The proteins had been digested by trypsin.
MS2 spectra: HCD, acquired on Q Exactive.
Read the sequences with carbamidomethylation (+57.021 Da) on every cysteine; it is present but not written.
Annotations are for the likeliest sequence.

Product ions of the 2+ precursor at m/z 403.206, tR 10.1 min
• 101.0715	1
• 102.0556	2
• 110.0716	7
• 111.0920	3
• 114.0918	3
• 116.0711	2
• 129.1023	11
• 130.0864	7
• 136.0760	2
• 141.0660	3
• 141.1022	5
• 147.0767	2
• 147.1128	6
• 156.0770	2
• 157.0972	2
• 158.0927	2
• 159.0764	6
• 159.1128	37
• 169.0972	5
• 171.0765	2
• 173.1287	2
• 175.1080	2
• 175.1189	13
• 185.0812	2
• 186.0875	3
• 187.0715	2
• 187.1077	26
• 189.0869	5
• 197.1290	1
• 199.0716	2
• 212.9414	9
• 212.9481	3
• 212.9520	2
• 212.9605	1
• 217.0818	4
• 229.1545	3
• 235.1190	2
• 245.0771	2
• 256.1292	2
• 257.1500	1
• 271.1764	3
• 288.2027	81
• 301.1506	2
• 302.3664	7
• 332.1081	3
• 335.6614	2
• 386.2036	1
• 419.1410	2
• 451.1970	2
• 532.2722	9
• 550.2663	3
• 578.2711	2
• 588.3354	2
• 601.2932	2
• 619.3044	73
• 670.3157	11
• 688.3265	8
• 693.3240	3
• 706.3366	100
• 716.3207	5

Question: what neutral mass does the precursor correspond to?
The value is 804.397 Da, the product of (m/z − 1.00728) and 2.

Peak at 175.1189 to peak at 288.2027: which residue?
The separation is 113.0838, consistent with leucine or isoleucine (L/I) at residue mass 113.0841.

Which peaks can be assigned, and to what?
175.1189,y1 +R
288.2027,y2 +L
532.2722,y4 +ED
619.3044,y5 +S
706.3366,y6 +S
187.1077,b2 +VS
158.0927,y1-17
271.1764,y2-17
386.2036,y3-17
601.2932,y5-18
301.1506,y5-18^2
688.3265,y6-18
169.0972,b2-18
256.1292,b3-18
159.1128,a2
189.0869,int(SE-28)
199.0716,int(SE-18)
217.0818,int(SE)
245.0771,int(ED)
332.1081,int(SED)
419.1410,int(SSED)
102.0556,Imm-E

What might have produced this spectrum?
VSSEDLR
P(correct): 0.95